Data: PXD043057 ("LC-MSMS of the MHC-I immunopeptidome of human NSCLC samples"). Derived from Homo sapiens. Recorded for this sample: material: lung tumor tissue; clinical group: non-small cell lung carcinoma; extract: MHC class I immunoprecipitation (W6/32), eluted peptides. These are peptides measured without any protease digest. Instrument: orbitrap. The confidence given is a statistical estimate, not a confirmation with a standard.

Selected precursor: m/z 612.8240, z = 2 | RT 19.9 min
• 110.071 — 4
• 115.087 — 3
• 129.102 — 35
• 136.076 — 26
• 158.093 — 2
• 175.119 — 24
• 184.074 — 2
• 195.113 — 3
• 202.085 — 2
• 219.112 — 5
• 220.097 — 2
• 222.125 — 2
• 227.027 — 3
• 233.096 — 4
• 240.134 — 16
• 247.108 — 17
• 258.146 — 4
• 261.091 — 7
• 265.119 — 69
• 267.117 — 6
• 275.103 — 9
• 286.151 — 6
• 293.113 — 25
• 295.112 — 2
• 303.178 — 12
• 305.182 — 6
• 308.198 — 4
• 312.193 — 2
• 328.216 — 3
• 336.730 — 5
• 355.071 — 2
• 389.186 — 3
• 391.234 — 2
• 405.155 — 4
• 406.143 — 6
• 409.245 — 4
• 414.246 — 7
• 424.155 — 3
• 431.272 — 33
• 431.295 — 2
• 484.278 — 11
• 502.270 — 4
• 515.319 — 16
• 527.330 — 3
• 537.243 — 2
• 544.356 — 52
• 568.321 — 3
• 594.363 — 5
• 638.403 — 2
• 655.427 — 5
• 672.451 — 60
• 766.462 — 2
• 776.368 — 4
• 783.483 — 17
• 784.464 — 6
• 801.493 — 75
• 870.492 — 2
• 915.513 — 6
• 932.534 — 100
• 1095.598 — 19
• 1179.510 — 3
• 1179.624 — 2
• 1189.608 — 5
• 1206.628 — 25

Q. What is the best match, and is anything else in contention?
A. EYMEKIKQR, probability 99%

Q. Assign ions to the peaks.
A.
136.076	immonium Y
158.093	y1-NH3
175.119	y1
233.096	internal ME-CO
240.134	internal EK-H2O
258.146	internal EK
261.091	internal ME
265.119	a2
267.117	internal YM-CO
275.103	b2-H2O
286.151	y2-NH3
293.113	b2
295.112	internal YM
303.178	y2
328.216	y5-NH3++
336.730	y5++
389.186	internal MEK
406.143	b3-H2O
414.246	y3-NH3
424.155	b3
431.272	y3
502.270	internal MEKI
527.330	y4-NH3
544.356	y4
655.427	y5-NH3
672.451	y5
776.368	b6-H2O
783.483	y6-H2O
784.464	y6-NH3
801.493	y6
915.513	y7-NH3
932.534	y7
1095.598	y8

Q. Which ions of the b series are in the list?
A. b2 and b3.

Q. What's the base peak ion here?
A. Peak at m/z 932.534, assigned y7: the last 7 residues (MEKIKQR), charge 1+.

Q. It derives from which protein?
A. Histone deacetylase 2 (HDAC2, Q92769), residues 358 to 366.

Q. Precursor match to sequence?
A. The deviation from the calculated m/z of 612.8239 is +0.2 ppm.